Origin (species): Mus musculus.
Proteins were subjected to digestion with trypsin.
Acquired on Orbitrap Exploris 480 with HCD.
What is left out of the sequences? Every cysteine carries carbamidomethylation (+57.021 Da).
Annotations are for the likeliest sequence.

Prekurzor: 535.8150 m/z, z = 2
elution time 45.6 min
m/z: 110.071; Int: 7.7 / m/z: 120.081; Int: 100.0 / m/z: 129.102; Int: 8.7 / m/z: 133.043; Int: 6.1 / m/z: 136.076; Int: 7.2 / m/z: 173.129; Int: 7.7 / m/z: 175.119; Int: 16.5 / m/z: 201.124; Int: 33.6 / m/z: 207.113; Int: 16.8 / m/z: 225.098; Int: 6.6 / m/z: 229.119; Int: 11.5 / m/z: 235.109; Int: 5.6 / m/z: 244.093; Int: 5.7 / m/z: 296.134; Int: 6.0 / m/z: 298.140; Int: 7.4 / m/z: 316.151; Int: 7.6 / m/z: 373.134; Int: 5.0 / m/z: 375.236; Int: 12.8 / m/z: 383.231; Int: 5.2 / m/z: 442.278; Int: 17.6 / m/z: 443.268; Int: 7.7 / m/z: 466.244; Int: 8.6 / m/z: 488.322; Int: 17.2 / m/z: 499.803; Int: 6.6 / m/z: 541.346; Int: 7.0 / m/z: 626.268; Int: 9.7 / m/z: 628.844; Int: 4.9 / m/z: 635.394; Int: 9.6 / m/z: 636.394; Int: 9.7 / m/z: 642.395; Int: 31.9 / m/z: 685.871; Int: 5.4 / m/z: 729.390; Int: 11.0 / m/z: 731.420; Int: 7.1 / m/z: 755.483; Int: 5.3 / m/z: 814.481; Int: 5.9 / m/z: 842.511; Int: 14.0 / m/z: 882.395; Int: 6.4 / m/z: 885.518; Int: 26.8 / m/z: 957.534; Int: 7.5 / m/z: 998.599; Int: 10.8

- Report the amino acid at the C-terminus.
  R, that is, arginine.

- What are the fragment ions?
  y1 (175.119); a2 (201.124); b2 (229.119); b3-H2O (298.140); b3 (316.151); y4 (442.278); y5 (541.346); y6 (642.395); y7 (755.483); y8 (842.511); y9 (957.534)

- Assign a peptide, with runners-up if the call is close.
  LDSITVPVAR
Certainty: high, 99%
Also possible: -

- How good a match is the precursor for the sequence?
  The calculated m/z is 535.8139, so the error is +2.1 ppm.

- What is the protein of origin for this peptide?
  AP-3 complex subunit beta-1 (Ap3b1, Q9Z1T1), residues 488 to 497.

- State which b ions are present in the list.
  b2 and b3.